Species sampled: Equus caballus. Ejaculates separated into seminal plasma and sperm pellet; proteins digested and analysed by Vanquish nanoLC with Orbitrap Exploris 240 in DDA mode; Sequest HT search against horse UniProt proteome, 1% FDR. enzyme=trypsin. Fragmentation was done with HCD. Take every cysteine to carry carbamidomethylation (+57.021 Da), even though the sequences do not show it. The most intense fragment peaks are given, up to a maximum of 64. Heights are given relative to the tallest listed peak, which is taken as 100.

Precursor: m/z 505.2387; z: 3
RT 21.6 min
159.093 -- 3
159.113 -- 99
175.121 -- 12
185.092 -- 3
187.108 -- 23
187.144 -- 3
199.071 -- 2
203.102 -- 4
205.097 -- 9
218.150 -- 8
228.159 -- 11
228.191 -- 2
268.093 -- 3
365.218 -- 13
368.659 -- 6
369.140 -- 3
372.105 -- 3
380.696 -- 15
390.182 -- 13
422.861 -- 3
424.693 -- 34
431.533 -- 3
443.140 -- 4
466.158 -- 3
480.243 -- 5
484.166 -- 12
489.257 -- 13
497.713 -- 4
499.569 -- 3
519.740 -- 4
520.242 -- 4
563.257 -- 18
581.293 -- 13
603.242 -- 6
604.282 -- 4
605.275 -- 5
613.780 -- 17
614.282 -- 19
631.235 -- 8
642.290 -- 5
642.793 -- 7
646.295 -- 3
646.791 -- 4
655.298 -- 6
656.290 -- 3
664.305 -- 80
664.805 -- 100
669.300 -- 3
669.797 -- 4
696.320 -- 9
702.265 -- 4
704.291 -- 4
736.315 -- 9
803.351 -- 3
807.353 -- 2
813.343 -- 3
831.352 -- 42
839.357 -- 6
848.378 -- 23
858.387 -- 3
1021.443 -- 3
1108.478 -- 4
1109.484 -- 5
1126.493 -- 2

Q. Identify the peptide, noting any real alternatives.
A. {"SVTTSYDRDGAWR": "99%"}

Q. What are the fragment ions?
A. y11^2+i at 664.805 | a2 at 159.113 | y11^2 at 664.305 | b2 at 187.108 | y10^2+i at 614.282 | y9^2 at 563.257 | y10^2 at 613.780 | y6^2 at 380.696 | y4 at 489.257 | y1 at 175.121 | b7-H2O at 736.315 | y11-H2O^2 at 655.298 | y9-NH3+i at 1109.484 | y9-NH3 at 1108.478 | int(TT) at 203.102 | y8^2+i at 520.242 | y5 at 604.282 | y8^2 at 519.740 | immonium W at 159.093 | int(TT-H2O) at 185.092 | y7-NH3 at 858.387 | y8-NH3 at 1021.443

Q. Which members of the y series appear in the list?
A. y1, y4, y5, y6, y8, y9, y10 and y11.

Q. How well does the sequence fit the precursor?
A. Calculated m/z 505.2392 implies an error of -1.0 ppm.

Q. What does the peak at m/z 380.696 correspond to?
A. The peak at m/z 380.696 is assigned to y6^2, which represents the last 6 residues (RDGAWR), charge 2+.

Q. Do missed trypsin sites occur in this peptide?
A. 1 skipped, after R8.